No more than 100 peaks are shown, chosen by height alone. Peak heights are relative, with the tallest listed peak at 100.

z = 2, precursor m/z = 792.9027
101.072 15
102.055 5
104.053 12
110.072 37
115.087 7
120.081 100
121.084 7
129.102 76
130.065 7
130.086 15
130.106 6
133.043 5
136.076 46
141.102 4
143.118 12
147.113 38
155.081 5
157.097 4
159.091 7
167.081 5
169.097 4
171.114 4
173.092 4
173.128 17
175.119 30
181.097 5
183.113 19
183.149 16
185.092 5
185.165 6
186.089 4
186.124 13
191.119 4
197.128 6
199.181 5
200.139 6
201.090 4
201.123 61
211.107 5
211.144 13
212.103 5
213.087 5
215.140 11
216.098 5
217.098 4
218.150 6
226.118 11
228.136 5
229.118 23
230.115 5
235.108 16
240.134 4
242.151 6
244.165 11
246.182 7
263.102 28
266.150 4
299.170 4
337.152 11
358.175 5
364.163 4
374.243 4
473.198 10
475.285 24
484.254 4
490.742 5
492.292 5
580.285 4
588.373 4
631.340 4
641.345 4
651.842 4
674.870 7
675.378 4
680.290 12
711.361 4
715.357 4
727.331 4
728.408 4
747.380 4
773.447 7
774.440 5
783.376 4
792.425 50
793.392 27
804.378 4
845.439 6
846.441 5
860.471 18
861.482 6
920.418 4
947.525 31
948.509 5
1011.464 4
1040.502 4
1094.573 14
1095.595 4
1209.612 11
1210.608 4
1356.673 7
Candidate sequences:
* EVFDFSSGQITQVK (99%)
Backbone bonds with an ion: 11 of 13; Protein: Exportin-1 (XPO1, O14980); Residues: 177-190; Protein's organism: Homo sapiens; Precursor neutral mass: 1583.791 Da; Stretches of unproven order: E1-V2, G8-Q9
What each peak is: 147.113 (y1), 246.182 (y2), 374.243 (y3), 475.285 (y4), 588.373 (y5), 773.447 (y7), 860.471 (y8), 947.525 (y9), 1094.573 (y10), 1209.612 (y11), 1356.673 (y12), 229.118 (b2), 129.102 (y1-H2O), 130.086 (y1-NH3), 211.107 (b2-H2O), 358.175 (b3-H2O), 473.198 (b4-H2O), 102.055 (a1), 201.123 (a2), 299.170 (int GQI), 101.072 (imm. Q), 120.081 (imm. F), 121.084 (imm. F isotope), 130.106 (y1-H2O isotope), 861.482 (y8 isotope), 1210.608 (y11 isotope)

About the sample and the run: Sample organism: Homo sapiens. Experimental condition: material: liver tissue; method: LC-MS/MS, Q Exactive HF. Fragmentation mode: HCD.